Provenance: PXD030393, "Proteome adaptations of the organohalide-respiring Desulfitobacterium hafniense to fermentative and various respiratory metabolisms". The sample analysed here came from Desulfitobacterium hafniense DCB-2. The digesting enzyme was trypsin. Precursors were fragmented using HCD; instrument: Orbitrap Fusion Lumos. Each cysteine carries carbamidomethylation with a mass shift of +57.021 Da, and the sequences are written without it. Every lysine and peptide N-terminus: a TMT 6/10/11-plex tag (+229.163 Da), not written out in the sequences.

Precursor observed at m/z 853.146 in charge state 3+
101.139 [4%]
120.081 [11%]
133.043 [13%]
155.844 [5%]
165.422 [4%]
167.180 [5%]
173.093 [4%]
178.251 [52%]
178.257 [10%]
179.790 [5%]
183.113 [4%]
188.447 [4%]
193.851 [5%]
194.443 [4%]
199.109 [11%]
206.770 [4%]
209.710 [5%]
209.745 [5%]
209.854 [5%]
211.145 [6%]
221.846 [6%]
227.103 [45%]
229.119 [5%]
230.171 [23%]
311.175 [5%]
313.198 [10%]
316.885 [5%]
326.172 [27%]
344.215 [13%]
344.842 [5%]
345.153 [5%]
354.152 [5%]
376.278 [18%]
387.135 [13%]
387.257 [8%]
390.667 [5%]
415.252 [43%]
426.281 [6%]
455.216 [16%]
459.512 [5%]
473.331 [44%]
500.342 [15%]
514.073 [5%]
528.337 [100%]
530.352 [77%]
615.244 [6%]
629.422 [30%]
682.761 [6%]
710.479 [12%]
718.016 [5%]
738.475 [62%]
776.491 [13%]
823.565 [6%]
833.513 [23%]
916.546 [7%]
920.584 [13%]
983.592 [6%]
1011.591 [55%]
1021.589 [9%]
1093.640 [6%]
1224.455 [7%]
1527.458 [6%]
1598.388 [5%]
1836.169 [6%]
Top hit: NALPLLCPEVEASTGFVGPK (firm, 99%)
Mods: only the fixed ones
Formula: C110[13C]8H191N25[15N]2O33S
Theoretical neutral mass: 2556.4027 Da
Explained intensity: 73%
Protein match: Uncharacterized protein (Dhaf_4840, B8FZ83)
Organism: Desulfitobacterium hafniense
Order not fixed by the main ion series: P4-L5, L6-C7, P8-A12, S13-T14
Fragment annotation:
101.139 [4%] unknown
120.081 [11%] immonium F
133.043 [13%] immonium C(cam)
155.844 [5%] unknown
165.422 [4%] unknown
167.180 [5%] unknown
173.093 [4%] unknown
178.251 [52%] unknown
178.257 [10%] unknown
179.790 [5%] unknown
183.113 [4%] unknown
188.447 [4%] unknown
193.851 [5%] unknown
194.443 [4%] unknown
199.109 [11%] internal-PE-CO
206.770 [4%] unknown
209.710 [5%] unknown
209.745 [5%] unknown
209.854 [5%] unknown
211.145 [6%] internal-LP
221.846 [6%] unknown
227.103 [45%] internal-PE
229.119 [5%] internal-EV
230.171 [23%] whole tag
311.175 [5%] unknown
313.198 [10%] unknown
316.885 [5%] unknown
326.172 [27%] internal-PEV
344.215 [13%] b1
344.842 [5%] unknown
345.153 [5%] unknown
354.152 [5%] unknown
376.278 [18%] y1
387.135 [13%] internal-CPE
387.257 [8%] a2
390.667 [5%] unknown
415.252 [43%] b2
426.281 [6%] unknown
455.216 [16%] internal-PEVE
459.512 [5%] unknown
473.331 [44%] y2
500.342 [15%] a3
514.073 [5%] unknown
528.337 [100%] b3
530.352 [77%] y3
615.244 [6%] unknown
629.422 [30%] y4
682.761 [6%] unknown
710.479 [12%] a5
718.016 [5%] unknown
738.475 [62%] b5
776.491 [13%] y5
823.565 [6%] unknown
833.513 [23%] y6
916.546 [7%] y7-H2O
920.584 [13%] unknown
983.592 [6%] a7
1011.591 [55%] b7
1021.589 [9%] y8
1093.640 [6%] unknown
1224.455 [7%] unknown
1527.458 [6%] unknown
1598.388 [5%] unknown
1836.169 [6%] unknown